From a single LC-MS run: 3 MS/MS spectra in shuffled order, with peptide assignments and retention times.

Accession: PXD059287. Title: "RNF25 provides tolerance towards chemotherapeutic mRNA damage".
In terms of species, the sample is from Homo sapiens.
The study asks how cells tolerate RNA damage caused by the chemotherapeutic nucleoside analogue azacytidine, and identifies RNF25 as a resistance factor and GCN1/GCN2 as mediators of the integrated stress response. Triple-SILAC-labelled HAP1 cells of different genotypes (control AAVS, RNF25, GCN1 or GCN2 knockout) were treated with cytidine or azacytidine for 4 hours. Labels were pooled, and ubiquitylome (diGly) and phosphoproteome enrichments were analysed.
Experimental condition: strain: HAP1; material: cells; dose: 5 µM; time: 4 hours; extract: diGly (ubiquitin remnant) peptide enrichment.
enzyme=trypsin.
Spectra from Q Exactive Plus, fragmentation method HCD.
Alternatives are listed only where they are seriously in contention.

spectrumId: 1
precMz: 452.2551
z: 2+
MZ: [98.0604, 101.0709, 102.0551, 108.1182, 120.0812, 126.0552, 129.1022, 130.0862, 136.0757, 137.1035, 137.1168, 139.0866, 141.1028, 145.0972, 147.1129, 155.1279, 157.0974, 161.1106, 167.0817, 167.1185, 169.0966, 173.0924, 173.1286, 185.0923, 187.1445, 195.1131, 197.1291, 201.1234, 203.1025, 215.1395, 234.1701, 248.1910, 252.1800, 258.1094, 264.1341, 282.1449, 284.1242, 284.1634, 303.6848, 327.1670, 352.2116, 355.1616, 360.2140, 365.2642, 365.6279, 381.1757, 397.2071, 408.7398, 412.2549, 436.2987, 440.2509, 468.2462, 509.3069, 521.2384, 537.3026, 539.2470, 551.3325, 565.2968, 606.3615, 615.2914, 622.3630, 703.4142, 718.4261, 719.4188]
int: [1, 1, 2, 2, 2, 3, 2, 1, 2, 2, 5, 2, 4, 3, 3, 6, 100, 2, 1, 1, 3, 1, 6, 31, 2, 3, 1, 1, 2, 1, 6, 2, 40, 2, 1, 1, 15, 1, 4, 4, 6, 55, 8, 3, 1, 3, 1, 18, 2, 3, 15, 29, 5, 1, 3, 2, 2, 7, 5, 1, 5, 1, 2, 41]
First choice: SPPADAIPK(+8.01)
Assignment confidence: 0.99
Fragment assignments:
137.1168  y1-H2O
141.1028  internal PA-CO
155.1279  y1
157.0974  a2
167.0817  b2-H2O
167.1185  internal PP-CO
169.0966  internal PA
185.0923  b2
195.1131  internal PP
234.1701  y2-H2O
252.1800  y2
258.1094  internal ADA
264.1341  b3-H2O
282.1449  b3
284.1242  internal PAD
355.1616  internal PADA
360.2140  y7++
365.2642  y3
381.1757  internal PPAD
397.2071  internal DAIP
408.7398  y8++
436.2987  y4
468.2462  internal PADAI
521.2384  b6-H2O
539.2470  b6
551.3325  y5
565.2968  internal PPADAI
622.3630  y6
719.4188  y7
tR = 30.0 min

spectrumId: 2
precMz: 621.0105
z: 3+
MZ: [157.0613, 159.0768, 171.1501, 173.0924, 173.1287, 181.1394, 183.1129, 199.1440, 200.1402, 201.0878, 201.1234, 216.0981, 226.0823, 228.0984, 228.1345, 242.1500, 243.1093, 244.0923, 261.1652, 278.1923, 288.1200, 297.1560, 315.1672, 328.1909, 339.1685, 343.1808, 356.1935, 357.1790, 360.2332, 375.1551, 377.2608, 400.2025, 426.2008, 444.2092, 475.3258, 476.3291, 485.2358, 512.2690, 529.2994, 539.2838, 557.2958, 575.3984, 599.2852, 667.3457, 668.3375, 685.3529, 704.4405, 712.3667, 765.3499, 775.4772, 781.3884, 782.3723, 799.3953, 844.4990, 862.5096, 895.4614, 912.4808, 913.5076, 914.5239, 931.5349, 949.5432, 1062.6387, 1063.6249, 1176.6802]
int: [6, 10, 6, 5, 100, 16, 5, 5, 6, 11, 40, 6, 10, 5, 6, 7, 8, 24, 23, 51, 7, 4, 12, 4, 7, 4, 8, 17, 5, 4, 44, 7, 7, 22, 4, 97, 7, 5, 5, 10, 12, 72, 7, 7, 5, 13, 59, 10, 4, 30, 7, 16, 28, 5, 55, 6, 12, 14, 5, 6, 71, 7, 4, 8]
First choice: TVNELQNLSSAEVVVPR(+6.02)
Assignment confidence: 0.99
Fragment assignments:
159.0768  internal SA
171.1501  internal VV-CO
173.0924  internal AE-CO
173.1287  a2
181.1394  y1
183.1129  b2-H2O
199.1440  internal VV
200.1402  internal NL-CO
201.0878  internal AE
201.1234  b2
216.0981  internal NE-CO
226.0823  internal NE-H2O
228.1345  internal NL
242.1500  internal LQ
243.1093  internal QN
244.0923  internal NE
261.1652  y2-NH3
278.1923  y2
288.1200  internal SAE
297.1560  b3-H2O
315.1672  b3
339.1685  internal NEL-H2O
356.1935  internal LQN
357.1790  internal NEL
360.2332  y3-NH3
377.2608  y3
426.2008  b4-H2O
444.2092  b4
476.3291  y4
485.2358  internal NELQ
529.2994  a5
539.2838  b5-H2O
557.2958  b5
575.3984  y5
667.3457  b6-H2O
685.3529  b6
704.4405  y6
775.4772  y7
781.3884  b7-H2O
782.3723  b7-NH3
799.3953  b7
844.4990  y8-H2O
862.5096  y8
895.4614  b8-NH3
912.4808  b8
931.5349  y9-H2O
949.5432  y9
1176.6802  y11
tR = 61.0 min

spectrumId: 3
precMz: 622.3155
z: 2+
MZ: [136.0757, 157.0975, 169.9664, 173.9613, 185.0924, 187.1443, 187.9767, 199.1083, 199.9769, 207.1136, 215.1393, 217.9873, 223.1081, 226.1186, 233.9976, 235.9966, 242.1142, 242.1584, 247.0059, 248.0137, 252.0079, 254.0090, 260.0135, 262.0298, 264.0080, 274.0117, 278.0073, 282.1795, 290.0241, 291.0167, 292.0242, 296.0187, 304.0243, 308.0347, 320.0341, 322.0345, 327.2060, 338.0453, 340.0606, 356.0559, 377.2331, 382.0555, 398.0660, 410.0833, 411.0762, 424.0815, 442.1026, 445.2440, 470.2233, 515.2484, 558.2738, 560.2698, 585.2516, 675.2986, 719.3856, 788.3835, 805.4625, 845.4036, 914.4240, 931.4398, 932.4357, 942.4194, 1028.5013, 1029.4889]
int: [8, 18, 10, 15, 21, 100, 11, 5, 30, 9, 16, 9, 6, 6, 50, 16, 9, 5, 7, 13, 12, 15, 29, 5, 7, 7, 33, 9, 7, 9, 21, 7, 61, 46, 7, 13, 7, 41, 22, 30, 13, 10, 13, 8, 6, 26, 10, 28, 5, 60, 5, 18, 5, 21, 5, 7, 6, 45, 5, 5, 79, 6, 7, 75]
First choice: TLPSGLDDYPR(+10.01)
Assignment confidence: 0.99
Fragment assignments:
136.0757  imm(Y)
187.1443  a2
215.1393  b2
242.1142  internal PSG
282.1795  y2
445.2440  y3
470.2233  internal PSGLD
515.2484  y9++
560.2698  y4
585.2516  internal PSGLDD
675.2986  y5
788.3835  y6
845.4036  y7
914.4240  y8-H2O
932.4357  y8
1029.4889  y9
tR = 46.2 min